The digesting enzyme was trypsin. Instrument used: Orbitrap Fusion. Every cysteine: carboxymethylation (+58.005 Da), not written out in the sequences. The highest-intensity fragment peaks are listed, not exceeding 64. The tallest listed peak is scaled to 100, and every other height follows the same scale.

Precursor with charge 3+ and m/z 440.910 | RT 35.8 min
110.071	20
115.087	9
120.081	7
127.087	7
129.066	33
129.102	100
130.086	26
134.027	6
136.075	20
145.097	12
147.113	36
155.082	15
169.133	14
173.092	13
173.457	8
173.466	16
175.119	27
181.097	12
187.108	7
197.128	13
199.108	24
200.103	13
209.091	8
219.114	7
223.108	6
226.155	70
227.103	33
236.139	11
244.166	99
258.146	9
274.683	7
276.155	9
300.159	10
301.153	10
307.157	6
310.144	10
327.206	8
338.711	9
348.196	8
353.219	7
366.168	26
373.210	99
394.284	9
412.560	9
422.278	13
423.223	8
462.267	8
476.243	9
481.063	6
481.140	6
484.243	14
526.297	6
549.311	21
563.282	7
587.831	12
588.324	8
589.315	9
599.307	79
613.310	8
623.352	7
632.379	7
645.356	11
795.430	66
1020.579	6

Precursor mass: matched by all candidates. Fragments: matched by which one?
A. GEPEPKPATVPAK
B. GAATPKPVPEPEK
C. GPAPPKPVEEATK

Answer: B (GAATPKPVPEPEK).

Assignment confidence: 99%
Fragment annotation: 129.102 [y_1-H2O], 373.210 [y_3], 599.307 [y_5], 795.430 [y_7], 147.113 [y_1], 129.066 [b_2], 130.086 [y_1-NH3], 484.243 [y_4-H2O], 200.103 [b_3], 422.278 [int PKPV], 587.831 [y_11-H2O(2+)], 300.159 [y_5(2+)], 301.153 [b_4], 258.146 [y_2-H2O], 276.155 [y_2], 588.324 [y_11-NH3(2+)], 423.223 [int PVPE], 462.267 [y_8(2+)], 327.206 [int TPK], 187.108 [y_3(2+)], 623.352 [b_7], 526.297 [b_6], 1020.579 [y_9]